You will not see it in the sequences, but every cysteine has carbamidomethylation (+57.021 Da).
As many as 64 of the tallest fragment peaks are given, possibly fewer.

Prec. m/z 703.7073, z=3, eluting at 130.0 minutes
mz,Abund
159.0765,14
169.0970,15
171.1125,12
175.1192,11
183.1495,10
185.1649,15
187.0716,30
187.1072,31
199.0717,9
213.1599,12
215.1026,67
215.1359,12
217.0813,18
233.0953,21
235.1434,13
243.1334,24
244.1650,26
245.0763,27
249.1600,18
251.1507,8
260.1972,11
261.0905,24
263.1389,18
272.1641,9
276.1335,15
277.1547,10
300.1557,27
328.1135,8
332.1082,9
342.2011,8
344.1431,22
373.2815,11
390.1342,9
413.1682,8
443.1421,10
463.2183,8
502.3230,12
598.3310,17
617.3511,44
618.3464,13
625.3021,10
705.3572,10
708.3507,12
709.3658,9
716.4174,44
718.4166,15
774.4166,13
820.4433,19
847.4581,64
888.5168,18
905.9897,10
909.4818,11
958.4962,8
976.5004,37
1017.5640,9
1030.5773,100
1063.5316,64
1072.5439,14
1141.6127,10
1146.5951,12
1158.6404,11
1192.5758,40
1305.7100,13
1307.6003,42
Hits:
1. GEIYVLEFQPLSETDIKK: 90%
Elemental formula: C97H153N21O31 | Precursor error: -1.9 ppm | Bonds covered: 8 of 17 | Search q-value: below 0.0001 | Taxon: Aquifex aeolicus | Measured neutral mass: 2108.100 Da | Stretches of unproven order: G1-E2, L6-E7, P10-L11, S12-K18
Assignments: y7 = 820.4433, y9 = 1030.5773, y10 = 1158.6404, y11 = 1305.7100, y13(2+) = 774.4166, b2 = 187.0716, b3 = 300.1557, b4 = 463.2183, y10-NH3 = 1141.6127, y12-NH3(2+) = 709.3658, a2 = 159.0765, a3 = 272.1641, int VLE = 342.2011
Further peaks fit a co-eluting peptide: VDESEMVDELLK [z=2] - b2 = 215.1026, y2 = 260.1972, b3 = 344.1431, y3 = 373.2815, y4 = 502.3230, y5 = 617.3511, y6 = 716.4174, y7 = 847.4581, y8 = 976.5004, y9 = 1063.5316, y10 = 1192.5758, y11 = 1307.6003

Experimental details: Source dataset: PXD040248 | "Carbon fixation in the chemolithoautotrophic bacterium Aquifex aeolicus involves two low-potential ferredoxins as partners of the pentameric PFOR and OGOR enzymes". Taxon: Aquifex aeolicus. Sample details: strain: VF5; material: cells; medium: SME mineral medium with thiosulfate under H2/CO2; time: late exponential phase; extract: total protein extract (5% SDS), S-Trap digestion. enzyme=trypsin. MS instrument: Q Exactive | fragmentation: HCD.